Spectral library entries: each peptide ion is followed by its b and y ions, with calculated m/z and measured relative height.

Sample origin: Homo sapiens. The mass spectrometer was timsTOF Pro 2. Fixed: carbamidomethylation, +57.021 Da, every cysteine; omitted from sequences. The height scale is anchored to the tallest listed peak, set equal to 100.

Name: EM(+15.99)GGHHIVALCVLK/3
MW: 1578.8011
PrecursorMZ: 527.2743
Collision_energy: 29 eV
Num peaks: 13
359.2653 70 y3
474.7214 59 b9^2
519.2960 52 y4
526.8179 87 y9^2
528.1871 68 b5
632.3800 88 y5
652.3688 100 y12^2
665.2460 7 b6
703.4171 61 y6
717.3550 66 b13^2
802.4855 41 y7
915.5696 69 y8
1052.6285 97 y9

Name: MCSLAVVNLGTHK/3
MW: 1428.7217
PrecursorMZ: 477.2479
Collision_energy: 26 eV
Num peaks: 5
379.1104 100 b3
442.2408 88 y4
669.3679 66 y6
768.4363 86 y7
1051.6259 28 y10

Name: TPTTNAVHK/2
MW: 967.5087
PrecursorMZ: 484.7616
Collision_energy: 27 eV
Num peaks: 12
199.1077 100 b2
284.1717 67 y2
383.2401 80 y3
401.2031 55 b4
454.2773 77 y4
515.2460 58 b5
586.2831 56 b6
669.3679 41 y6
685.3516 32 b7
770.4155 42 y7
822.4105 43 b8
867.4683 51 y8

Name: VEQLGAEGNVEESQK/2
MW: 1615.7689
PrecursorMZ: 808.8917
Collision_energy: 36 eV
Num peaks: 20
275.1714 27 y2
357.1768 40 b3
362.2034 23 y3
470.2609 53 b4
527.2824 41 b5
598.3195 62 b6
620.2886 42 y5
719.3570 6 y6
727.3621 61 b7
784.3835 18 b8
833.4000 56 y7
890.4214 78 y8
898.4265 58 b9
997.4949 45 b10
1019.4640 45 y9
1090.5011 11 y10
1126.5375 28 b11
1147.5226 100 y11
1260.6067 31 y12
1388.6652 29 y13